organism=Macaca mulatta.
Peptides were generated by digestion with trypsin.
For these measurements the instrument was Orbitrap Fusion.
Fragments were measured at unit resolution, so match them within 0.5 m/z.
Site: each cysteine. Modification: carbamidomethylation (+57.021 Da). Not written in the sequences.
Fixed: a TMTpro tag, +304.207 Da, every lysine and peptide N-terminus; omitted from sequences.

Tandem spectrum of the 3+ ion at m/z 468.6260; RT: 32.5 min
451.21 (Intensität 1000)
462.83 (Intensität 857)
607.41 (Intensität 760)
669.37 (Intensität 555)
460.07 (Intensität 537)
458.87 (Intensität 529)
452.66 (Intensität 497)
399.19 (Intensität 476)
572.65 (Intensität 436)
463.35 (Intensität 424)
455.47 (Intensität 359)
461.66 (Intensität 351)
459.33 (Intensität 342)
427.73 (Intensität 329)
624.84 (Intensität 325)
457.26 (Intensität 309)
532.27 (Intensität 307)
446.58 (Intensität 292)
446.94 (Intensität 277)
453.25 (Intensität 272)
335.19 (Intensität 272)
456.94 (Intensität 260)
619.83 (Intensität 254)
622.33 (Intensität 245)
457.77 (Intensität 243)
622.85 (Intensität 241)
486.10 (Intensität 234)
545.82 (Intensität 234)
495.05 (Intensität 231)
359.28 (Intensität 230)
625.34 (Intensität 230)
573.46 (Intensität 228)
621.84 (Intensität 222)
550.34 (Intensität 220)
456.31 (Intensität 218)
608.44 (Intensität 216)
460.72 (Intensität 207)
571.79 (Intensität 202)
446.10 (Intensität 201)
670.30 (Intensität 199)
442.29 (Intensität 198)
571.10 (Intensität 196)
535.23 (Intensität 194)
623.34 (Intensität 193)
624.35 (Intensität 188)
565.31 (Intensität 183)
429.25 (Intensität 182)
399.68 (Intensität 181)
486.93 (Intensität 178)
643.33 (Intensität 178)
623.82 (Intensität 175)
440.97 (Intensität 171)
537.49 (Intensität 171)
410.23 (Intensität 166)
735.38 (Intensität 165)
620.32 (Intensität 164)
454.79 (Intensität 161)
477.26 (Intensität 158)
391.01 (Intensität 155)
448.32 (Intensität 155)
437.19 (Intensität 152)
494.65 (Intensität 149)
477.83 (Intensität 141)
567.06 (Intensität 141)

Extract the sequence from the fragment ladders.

The precursor at m/z 468.6260 with charge 3+ has a neutral mass of 1402.856 Da.

Starting from water plus a proton (19.018), the y series reads from the C-terminus:
y1 451.21: +432.19 = K(+304.21)
y2 550.34: +99.13 = V
y3 607.41: +57.07 = G
y4 735.38: +127.97 = Q
From the final y ion to the full peptide (MH+): 668.48 = an unassigned stretch

b series, read from the N-terminus, starting from a proton (1.007):
b2 532.27: +531.26 = a gap, perhaps A + R, or L/I + N, or Q + V, after taking off the terminal +304.21
b3 669.37: +137.10 = H

Together the steps give <gap 531.26>HQGVK, with each open stretch written as its mass.

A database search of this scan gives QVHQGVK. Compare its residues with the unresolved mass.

(+304.21)-QV weighs 531.334, for the gap of 531.26.
Peptide mass: 1402.854 Da (calculated).

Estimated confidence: firm
Interpreted peaks: 399.19 b4(2+), 427.73 b5(2+), 451.21 y1, 462.83 parent-H2O(3+), 532.27 b2, 550.34 y2, 607.41 y3, 608.44 y3 isotope, 669.37 b3, 670.30 b3 isotope, 735.38 y4